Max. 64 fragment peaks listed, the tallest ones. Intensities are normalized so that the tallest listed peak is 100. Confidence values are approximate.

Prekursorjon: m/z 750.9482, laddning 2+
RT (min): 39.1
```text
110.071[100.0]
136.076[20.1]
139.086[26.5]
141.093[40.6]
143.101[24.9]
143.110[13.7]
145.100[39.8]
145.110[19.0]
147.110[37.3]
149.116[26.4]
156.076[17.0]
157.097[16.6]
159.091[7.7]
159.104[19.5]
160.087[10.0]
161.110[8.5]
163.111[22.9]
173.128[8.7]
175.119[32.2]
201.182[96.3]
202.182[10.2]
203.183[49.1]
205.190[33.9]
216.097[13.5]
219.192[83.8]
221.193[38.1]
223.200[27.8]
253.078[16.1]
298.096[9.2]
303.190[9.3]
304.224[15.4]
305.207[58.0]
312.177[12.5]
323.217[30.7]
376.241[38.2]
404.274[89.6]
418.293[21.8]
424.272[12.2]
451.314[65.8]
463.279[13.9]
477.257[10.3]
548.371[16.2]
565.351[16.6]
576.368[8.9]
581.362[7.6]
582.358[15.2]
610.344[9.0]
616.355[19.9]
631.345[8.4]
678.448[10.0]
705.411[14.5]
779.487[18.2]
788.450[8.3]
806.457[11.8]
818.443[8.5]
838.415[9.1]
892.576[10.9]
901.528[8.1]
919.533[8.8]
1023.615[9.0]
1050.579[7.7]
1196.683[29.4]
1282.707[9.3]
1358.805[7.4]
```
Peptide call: [+304.2054]-ASLETIMK[+304.2054] - 90%
Modified residues: an iTRAQ 8-plex tag on the N-terminus and an iTRAQ 8-plex tag on K8 | Monoisotopic mass: 1499.8843 Da | Error: -1.6 ppm | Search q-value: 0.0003 | Protein: non-specific serine/threonine protein kinase (C7M84_017236, A0A3R7M1P5) | Position in protein: 227-234 | Taxon: Penaeus vannamei | Stretches of unproven order: A1-S2
Fragment annotation:
451.31  y1
463.28  b2
548.37  a3
576.37  b3
582.36  y2
705.41  b4
788.45  b5-18
806.46  b5
901.53  b6-18
919.53  b6
1050.58  b7

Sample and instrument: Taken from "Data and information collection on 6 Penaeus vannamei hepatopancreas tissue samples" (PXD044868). Organism: Penaeus vannamei. Sample details: material: hepatopancreas; treatment: white spot syndrome virus infection; time: 12 h post infection. Digestion: trypsin. The spectra were recorded on Q Exactive HF.